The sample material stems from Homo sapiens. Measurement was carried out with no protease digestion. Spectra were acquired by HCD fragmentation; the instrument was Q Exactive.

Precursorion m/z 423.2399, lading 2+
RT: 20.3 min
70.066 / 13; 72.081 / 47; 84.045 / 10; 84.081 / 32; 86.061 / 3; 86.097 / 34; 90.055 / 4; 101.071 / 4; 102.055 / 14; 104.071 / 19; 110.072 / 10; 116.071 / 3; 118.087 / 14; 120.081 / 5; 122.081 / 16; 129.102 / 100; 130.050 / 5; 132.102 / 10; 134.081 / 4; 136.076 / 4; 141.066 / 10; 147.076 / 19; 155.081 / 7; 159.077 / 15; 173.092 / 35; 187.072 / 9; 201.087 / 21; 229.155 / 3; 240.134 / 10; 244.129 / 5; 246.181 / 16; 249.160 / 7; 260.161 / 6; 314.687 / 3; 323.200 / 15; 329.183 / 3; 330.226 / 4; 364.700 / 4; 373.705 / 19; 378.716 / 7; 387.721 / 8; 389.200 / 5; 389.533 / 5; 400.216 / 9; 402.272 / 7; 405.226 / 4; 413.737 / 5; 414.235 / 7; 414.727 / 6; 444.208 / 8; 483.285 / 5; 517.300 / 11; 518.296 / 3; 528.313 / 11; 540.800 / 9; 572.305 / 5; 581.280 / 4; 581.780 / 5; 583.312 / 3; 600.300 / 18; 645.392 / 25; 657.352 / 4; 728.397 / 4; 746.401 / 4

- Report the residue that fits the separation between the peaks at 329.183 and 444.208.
  Gap of 115.025 observed, consistent with residue mass 115.027 for aspartate (D).

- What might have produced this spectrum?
  AEKDGVKV 99%

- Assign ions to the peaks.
  118.09 y1, 246.18 y2, 402.27 y4, 517.30 y5, 645.39 y6, 323.20 y6++, 387.72 y7++, 201.09 b2, 329.18 b3, 444.21 b4, 600.30 b6, 728.40 b7, 364.70 b7++, 229.16 y2-NH3, 314.69 y6-NH3++, 378.72 y7-H2O++, 173.09 a2, 572.31 a6, 414.24 parent-H2O++, 414.73 parent-NH3++, 72.08 immonium V, 84.05 immonium E-H2O, 84.08 immonium K-NH3, 102.06 immonium E

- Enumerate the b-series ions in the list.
  b2, b3, b4, b6 and b7.

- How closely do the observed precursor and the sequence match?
  m/z (calc) = 423.2400; error = -0.2 ppm.